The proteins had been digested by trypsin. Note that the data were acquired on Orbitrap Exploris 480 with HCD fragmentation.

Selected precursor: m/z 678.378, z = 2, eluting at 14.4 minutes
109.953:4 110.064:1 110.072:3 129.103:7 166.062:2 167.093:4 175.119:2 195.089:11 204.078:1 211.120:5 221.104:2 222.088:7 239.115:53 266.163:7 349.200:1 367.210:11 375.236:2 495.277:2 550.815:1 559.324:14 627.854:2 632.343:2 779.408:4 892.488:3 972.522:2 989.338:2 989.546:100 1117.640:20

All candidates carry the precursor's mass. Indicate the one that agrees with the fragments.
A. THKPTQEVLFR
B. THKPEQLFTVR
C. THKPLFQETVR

THKPLFQETVR (C).

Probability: 99%
Ion assignments: 110.07 H immonium, 175.12 y1, 211.12 a2, 221.10 b2-H2O, 239.12 b2, 266.16 int. HK, 349.20 b3-H2O, 367.21 b3, 375.24 y3, 495.28 y8++, 550.82 y9-NH3++, 559.32 y9++, 627.85 y10++, 632.34 y5, 779.41 y6, 892.49 y7, 972.52 y8-NH3, 989.55 y8, 1117.64 y9